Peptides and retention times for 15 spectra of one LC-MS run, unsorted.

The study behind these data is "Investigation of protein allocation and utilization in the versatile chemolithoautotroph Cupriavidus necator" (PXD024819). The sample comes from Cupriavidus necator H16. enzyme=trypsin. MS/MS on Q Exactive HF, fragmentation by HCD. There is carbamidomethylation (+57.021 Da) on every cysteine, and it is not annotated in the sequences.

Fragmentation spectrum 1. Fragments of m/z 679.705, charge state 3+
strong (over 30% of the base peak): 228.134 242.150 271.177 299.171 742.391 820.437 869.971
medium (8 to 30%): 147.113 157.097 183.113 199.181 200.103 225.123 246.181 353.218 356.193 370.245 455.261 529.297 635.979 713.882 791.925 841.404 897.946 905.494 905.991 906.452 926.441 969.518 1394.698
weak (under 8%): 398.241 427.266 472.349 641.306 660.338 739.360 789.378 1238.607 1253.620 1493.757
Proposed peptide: VGAAVGVGPDNDERVELLVK
Confidence: 99%
Assigned peaks:
820.437  y_15++
742.391  y_13++
299.171  b_4
228.134  b_3
271.177  a_4
869.971  y_16++
157.097  b_2
147.113  y_1
713.882  y_12++
246.181  y_2
200.103  internal GAA
370.245  a_5
791.925  y_14++
969.518  y_19++
905.991  y_17++ M+1
455.261  b_6
905.494  y_17++
472.349  y_4
398.241  b_5
427.266  a_6
Likely also present: LQLGFSHDVIHEMPEGVK (3+, m/z 679.35): b_2 242.150, y_5 529.297, y_6 660.338, y_7 789.378, y_8 926.441, y_11 1253.620
tR = 41.1 min

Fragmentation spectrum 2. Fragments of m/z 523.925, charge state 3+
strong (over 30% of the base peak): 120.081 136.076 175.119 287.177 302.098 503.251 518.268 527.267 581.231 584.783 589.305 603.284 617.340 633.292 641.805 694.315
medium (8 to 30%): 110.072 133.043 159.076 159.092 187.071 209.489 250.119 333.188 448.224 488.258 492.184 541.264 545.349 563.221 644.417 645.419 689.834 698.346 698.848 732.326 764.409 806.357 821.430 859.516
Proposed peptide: LRFEAFGCAGQASR
Confidence: 99%
Assigned peaks:
120.081  imm F
518.268  y_5
589.305  y_6
617.340  b_5
175.119  y_1
821.430  b_7
333.188  y_3
764.409  b_6
806.357  y_8
133.043  imm C(cam)
tR = 35.1 min

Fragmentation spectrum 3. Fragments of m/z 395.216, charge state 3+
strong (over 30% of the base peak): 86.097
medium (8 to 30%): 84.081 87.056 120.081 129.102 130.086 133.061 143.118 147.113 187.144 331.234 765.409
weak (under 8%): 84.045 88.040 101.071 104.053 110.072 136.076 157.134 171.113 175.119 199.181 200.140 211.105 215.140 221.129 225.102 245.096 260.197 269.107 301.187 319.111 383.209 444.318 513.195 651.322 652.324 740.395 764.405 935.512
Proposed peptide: MHPM(ox)LNIAIK
Confidence: 98%
Assigned peaks:
86.097  imm L/I
147.113  y_1
129.102  y_1-H2O
87.056  imm N
84.081  imm K-NH3
130.086  y_1-NH3
331.234  y_3
513.195  b_4
110.072  imm H
260.197  y_2
269.107  b_2
245.096  internal PM(ox)
444.318  y_4
104.053  imm M
tR = 34.3 min

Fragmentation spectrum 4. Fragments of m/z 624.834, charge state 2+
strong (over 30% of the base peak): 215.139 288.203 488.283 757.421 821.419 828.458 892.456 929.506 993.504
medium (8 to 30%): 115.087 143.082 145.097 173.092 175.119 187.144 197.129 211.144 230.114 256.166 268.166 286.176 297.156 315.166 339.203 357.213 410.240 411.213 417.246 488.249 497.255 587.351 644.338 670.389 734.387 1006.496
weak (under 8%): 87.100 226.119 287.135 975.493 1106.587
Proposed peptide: AAITASM(ox)VAELR
Confidence: 99%
Assigned peaks:
993.504  y_9
821.419  y_7
929.506  y_9-CH4SO
892.456  y_8
757.421  y_7-CH4SO
828.458  y_8-CH4SO
215.139  internal IT
288.203  y_2
488.283  y_4
256.166  b_3
587.351  y_5
143.082  b_2
357.213  b_4
175.119  y_1
734.387  y_6
417.246  y_3
339.203  b_4-H2O
115.087  a_2
187.144  internal IT-CO
197.129  internal IT-H2O
268.166  internal AIT-H2O
173.092  internal TA
145.097  internal TA-CO
411.213  y_7++
670.389  y_6-CH4SO
410.240  b_5-H2O
488.249  y_9-H2O++
497.255  y_9++
286.176  internal AIT
1106.587  y_10
975.493  y_9-H2O
tR = 35.0 min

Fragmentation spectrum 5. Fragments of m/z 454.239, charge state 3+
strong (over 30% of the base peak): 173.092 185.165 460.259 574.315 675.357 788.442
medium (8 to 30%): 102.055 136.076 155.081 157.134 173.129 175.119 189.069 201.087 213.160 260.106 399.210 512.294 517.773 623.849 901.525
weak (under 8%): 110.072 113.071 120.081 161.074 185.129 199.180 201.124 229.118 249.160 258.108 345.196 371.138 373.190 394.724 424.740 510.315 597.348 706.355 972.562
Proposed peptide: AEGMAIIYISHR
Confidence: 99%
Assigned peaks:
675.357  y_5
173.092  a_2
788.442  y_6
175.119  y_1
260.106  internal GMA
512.294  y_4
201.087  b_2
399.210  y_3
136.076  imm Y
102.055  imm E
901.525  y_7
373.190  internal GMAI
972.562  y_8
258.108  b_3
371.138  b_4-H2O
110.072  imm H
394.724  y_6++
tR = 38.1 min

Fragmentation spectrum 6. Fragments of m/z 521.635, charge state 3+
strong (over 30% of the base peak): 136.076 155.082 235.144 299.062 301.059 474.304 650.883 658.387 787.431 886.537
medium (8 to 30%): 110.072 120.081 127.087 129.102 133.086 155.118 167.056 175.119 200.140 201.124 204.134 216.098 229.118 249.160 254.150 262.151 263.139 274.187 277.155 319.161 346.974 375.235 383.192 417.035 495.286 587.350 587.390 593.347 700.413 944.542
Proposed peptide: YVTNAKGELIVISR
Confidence: 99%
Assigned peaks:
136.076  imm Y
235.144  a_2
650.883  y_12++
474.304  y_4
886.537  y_8
375.235  y_3
175.119  y_1
263.139  b_2
216.098  internal TN
201.124  internal VT
700.413  y_13++
587.390  y_5
200.140  internal AK
262.151  y_2
tR = 34.1 min

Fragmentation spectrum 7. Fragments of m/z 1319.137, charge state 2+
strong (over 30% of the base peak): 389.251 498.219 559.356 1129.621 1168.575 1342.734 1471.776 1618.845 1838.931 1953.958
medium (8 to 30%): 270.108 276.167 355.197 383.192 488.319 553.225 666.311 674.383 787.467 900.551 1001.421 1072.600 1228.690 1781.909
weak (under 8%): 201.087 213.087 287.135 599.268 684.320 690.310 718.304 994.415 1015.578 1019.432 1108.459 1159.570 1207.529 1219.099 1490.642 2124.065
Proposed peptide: EATPDGIDGYFENVGGDILDAVLTR
Confidence: 99%
Assigned peaks:
1129.621  y_11
1618.845  y_15
1953.958  y_18
1342.734  y_13
559.356  y_5
1168.575  y_22++
498.219  internal PDGID
1838.931  y_17
1471.776  y_14
389.251  y_3
1228.690  y_12
674.383  y_6
900.551  y_8
1072.600  y_10
787.467  y_7
270.108  internal PDG
276.167  y_2
666.311  b_7-H2O
488.319  y_4
553.225  b_6-H2O
1781.909  y_16
383.192  internal PDGI
1001.421  b_10-H2O
213.087  internal PD
2124.065  y_20
1490.642  b_14-H2O
1019.432  b_10
1015.578  y_9
684.320  b_7
1219.099  y_23++
1159.570  y_22-H2O++
201.087  b_2
tR = 78.5 min

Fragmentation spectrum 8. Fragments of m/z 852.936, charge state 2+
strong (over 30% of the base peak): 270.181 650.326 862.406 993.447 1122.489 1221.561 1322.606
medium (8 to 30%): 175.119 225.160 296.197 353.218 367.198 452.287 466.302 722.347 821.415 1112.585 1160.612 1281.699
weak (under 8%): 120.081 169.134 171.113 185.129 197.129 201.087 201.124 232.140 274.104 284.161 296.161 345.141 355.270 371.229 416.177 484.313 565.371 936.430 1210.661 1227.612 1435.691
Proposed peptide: LGVLTVEMPDPTGYGR
Confidence: 99%
Assigned peaks:
650.326  y_6
862.406  y_8
1122.489  y_10
270.181  b_3
1322.606  y_12
993.447  y_9
1221.561  y_11
466.302  b_5-H2O
175.119  y_1
565.371  b_6-H2O
171.113  b_2
484.313  b_5
371.229  internal GVLT
1435.691  y_13
232.140  y_2
201.124  internal TV
tR = 53.8 min

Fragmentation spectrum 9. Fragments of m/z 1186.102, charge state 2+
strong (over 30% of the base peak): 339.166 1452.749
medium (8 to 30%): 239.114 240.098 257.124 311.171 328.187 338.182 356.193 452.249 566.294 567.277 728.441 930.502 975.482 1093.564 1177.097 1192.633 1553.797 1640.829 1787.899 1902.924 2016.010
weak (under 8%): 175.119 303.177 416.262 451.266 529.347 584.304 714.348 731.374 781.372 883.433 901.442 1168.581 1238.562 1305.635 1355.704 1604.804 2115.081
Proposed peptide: QQVLDFSTPYVYSDAQLIQR
Confidence: 99%
Assigned peaks:
1452.749  y_12
339.166  b_3-NH3
1640.829  y_14
1093.564  y_9
1553.797  y_13
567.277  b_5-NH3
1787.899  y_15
1902.924  y_16
257.124  b_2
728.441  y_6
2016.010  y_17
1177.097  p-H2O++
452.249  b_4-NH3
566.294  b_5-H2O
356.193  b_3
930.502  y_8
240.098  b_2-NH3
338.182  b_3-H2O
1192.633  y_10
328.187  internal VLD
239.114  b_2-H2O
303.177  y_2
416.262  y_3
714.348  b_6-NH3
2115.081  y_18
731.374  b_6
1355.704  y_11
175.119  y_1
451.266  b_4-H2O
584.304  b_5
529.347  y_4
901.442  b_8-H2O
tR = 56.5 min

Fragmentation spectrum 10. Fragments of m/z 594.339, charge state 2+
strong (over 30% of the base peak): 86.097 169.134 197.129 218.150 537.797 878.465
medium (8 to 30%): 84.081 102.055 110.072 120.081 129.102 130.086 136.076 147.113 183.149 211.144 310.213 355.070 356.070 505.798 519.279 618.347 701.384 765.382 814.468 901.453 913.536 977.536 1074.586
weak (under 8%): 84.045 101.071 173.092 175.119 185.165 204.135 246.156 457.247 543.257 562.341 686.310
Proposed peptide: IPVLM(ox)VTAEAK
Confidence: 99%
Assigned peaks:
537.797  y_10++
86.097  imm L/I
878.465  y_8
169.134  internal PV-CO
197.129  internal PV
218.150  y_2
211.144  b_2
129.102  y_1-H2O
310.213  b_3
147.113  y_1
814.468  y_8-CH4SO
977.536  y_9
183.149  a_2
765.382  y_7
505.798  y_10-CH4SO++
618.347  y_6
84.081  imm K-NH3
1074.586  y_10
701.384  y_7-CH4SO
130.086  y_1-NH3
519.279  y_5
102.055  imm E
913.536  y_9-CH4SO
457.247  internal PVLM(ox)
173.092  internal TA
84.045  imm E-H2O
562.341  p-CH4SO++
tR = 40.4 min

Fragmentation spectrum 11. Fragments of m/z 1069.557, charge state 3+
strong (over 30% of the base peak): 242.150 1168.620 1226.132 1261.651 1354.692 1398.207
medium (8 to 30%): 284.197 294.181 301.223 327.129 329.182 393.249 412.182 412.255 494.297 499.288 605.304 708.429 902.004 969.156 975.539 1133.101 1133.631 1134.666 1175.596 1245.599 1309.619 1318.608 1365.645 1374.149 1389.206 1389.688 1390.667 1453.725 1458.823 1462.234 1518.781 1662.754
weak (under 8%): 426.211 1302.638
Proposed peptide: AVLQSWADAEWFTSRPEVPQSLTITVFK
Confidence: 99%
Assigned peaks:
1398.207  y_24++
1261.651  y_22++
1226.132  y_21++
242.150  internal LQ
1354.692  y_23++
1168.620  y_20++
284.197  b_3
294.181  y_2
1453.725  y_25-NH3++
1133.101  y_19++
1462.234  y_25++
494.297  y_4
975.539  y_17++
1389.688  y_24-NH3++
902.004  y_16++
329.182  internal LQS
499.288  b_5
1458.823  y_13
1518.781  y_26++
412.255  b_4
1389.206  y_24-H2O++
393.249  y_3
708.429  y_6
tR = 64.6 min

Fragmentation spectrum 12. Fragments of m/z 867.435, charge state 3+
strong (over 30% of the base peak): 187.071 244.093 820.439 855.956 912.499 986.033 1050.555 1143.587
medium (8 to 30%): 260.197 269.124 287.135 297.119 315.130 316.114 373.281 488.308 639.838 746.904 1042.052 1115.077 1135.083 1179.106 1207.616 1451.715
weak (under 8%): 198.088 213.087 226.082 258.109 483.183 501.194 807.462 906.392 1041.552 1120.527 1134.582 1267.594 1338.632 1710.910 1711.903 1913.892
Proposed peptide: ADGAGEEFLAFTLGREEYGVDILK
Confidence: 99%
Assigned peaks:
1143.587  y_20++
244.093  b_3
1050.555  y_18++
986.033  y_17++
855.956  y_15++
912.499  y_16++
187.071  b_2
820.439  y_14++
260.197  y_2
287.135  a_4
1115.077  y_19++
315.130  b_4
373.281  y_3
1207.616  y_22++
746.904  y_13++
488.308  y_4
1135.083  y_20-NH3++
1179.106  y_21++
1042.052  y_18-H2O++ M+1
316.114  internal GEE
639.838  y_11++
297.119  b_4-H2O
807.462  y_7
501.194  b_6
1711.903  y_15 M+1
1134.582  y_20-H2O++
1041.552  y_18-H2O++
483.183  b_6-H2O
226.082  b_3-H2O
1710.910  y_15
258.109  internal AGE
tR = 62.4 min

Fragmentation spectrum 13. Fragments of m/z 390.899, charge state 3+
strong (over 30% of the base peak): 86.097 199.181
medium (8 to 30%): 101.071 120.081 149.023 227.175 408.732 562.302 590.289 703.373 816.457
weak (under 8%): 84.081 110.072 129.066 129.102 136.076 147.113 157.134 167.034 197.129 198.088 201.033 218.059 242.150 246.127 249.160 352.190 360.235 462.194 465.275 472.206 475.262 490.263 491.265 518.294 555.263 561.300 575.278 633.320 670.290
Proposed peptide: GAIIILDDGRK
Confidence: 99%
Assigned peaks:
86.097  imm L/I
199.181  internal II-CO
703.373  y_6
227.175  internal II
101.071  a_2
590.289  y_5
408.732  y_7++
816.457  y_7
129.066  b_2
352.190  y_6++
465.275  y_8++
360.235  y_3
475.262  y_4
242.150  b_3
84.081  imm K-NH3
147.113  y_1
129.102  y_1-H2O
tR = 33.4 min

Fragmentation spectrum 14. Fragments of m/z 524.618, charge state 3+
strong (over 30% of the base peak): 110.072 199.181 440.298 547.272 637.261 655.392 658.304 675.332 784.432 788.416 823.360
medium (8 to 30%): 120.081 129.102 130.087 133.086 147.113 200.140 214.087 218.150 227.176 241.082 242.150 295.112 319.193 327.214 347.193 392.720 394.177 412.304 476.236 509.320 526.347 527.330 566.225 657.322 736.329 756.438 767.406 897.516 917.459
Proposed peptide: RAVLSQELQAEEAK
Confidence: 99%
Assigned peaks:
784.432  b_7
440.298  b_4
547.272  y_5
675.332  y_6
655.392  b_6
658.304  y_6-NH3
788.416  y_7
327.214  b_3
527.330  b_5
509.320  b_5-H2O
218.150  y_2
147.113  y_1
129.102  y_1-H2O
917.459  y_8
657.322  y_6-H2O
756.438  a_7
476.236  y_4
200.140  y_2-H2O
347.193  y_3
130.087  y_1-NH3
767.406  b_7-NH3
392.720  b_7++
242.150  internal LQ
897.516  b_8
319.193  b_6-H2O++
412.304  a_4
tR = 26.5 min

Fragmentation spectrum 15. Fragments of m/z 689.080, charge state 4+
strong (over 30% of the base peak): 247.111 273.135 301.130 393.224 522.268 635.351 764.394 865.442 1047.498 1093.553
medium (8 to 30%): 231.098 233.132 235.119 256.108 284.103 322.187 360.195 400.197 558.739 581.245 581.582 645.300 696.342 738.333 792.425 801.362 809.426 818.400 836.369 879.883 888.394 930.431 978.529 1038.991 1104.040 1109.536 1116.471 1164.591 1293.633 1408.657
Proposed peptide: NWVM(ox)IPHVTNHDEADITELEAFR
Confidence: 99%
Assigned peaks:
273.135  a_2
865.442  y_7
635.351  y_5
522.268  y_4
764.394  y_6
1047.498  y_18++
247.111  internal VM(ox)
393.224  y_3
1093.553  y_9
301.130  b_2
978.529  y_8
1164.591  y_10
1293.633  y_11
888.394  b_15++
1038.991  y_18-NH3++
818.400  y_21+++
322.187  y_2
360.195  internal VM(ox)I
284.103  b_2-NH3
400.197  b_3
235.119  internal PH
231.098  internal TE
1104.040  y_19++
1408.657  y_12
879.883  b_15-NH3++
tR = 50.0 min